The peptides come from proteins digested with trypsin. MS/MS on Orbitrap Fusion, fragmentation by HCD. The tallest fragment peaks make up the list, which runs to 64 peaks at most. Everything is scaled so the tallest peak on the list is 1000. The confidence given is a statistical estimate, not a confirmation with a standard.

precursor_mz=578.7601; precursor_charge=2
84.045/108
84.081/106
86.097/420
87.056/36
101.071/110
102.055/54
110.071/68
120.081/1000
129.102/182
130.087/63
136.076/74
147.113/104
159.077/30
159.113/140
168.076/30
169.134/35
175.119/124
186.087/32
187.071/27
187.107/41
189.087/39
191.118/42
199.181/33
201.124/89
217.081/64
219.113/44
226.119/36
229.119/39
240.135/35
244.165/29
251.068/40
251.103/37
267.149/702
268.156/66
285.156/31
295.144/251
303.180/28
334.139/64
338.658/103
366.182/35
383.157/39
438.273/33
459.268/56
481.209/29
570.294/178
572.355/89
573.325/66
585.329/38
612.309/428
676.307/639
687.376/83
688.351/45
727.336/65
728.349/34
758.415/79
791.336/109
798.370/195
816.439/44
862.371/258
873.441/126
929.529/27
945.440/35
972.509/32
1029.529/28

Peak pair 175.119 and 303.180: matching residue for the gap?
Gap of 128.061 observed, consistent with residue mass 128.059 for glutamine (Q).

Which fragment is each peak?
84.045	immonium E-18
101.071	immonium Q
102.055	immonium E
120.081	immonium F
159.077	AD-28 internal
175.119	y1
187.071	AD internal
191.118	FA-28 internal
219.113	FA internal
267.149	a2
295.144	b2
303.180	y2
334.139	FAD internal
338.658	y5^2
366.182	b3
481.209	b4
612.309	y5-64
676.307	y5
727.336	y6-64
791.336	y6
798.370	y7-64
862.371	y7
945.440	y8-64

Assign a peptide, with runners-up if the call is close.
1. FFADPEM[+15.9949]QR 99%

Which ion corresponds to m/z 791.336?
m/z 791.336 = y6; the last 6 residues (DPEMQR), charge 1+.

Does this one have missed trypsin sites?
It has none.